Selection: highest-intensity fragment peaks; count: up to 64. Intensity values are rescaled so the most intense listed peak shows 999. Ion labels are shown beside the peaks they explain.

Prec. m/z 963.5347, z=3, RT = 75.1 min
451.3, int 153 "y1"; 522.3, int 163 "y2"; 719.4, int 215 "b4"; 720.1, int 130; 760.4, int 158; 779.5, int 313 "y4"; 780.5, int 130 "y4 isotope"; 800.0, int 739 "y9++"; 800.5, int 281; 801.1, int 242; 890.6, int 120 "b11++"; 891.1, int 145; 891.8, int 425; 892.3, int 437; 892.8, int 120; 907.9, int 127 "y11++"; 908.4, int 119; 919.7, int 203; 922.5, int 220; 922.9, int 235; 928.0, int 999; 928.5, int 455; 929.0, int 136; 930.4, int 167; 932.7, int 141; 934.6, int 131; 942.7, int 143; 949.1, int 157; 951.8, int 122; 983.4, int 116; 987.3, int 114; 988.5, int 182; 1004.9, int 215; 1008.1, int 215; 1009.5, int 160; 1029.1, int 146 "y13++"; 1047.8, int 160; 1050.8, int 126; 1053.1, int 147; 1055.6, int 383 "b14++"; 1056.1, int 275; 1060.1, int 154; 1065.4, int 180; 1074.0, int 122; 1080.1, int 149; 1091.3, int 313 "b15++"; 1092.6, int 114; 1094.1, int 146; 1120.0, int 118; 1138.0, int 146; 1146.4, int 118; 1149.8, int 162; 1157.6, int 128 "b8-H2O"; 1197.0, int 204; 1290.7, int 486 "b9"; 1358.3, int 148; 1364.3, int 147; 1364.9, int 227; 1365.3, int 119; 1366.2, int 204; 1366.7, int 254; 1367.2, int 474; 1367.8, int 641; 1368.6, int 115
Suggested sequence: (tmtpro)-DVTVLQNTDGK(tmtpro)NTDAWAK(tmtpro) (prob. 0.99)
Molecular formula: C108[13C]21H209N27[15N]6O40
Calculated mass: 2887.5861 Da
Intensity explained: 24%
Backbone bonds with an ion: 9 of 17
Measured neutral mass: 2887.582 Da
Order not shown by the fragments: D1-V4, Q6-N7, T8-D9, G10-K11, N12-D14

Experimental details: The sample was prepared from Macaca mulatta. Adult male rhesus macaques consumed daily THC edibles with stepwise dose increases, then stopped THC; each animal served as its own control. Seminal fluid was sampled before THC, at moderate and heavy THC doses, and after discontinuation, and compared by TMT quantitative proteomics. The sample: run type: fraction series; material: seminal fluid; mixed conditions: pre-THC, moderate THC, heavy THC and post-discontinuation samples plus pooled reference. Proteolysis: trypsin. The spectra were recorded on Orbitrap Fusion. The fragment scans are low resolution (about ±0.5 m/z).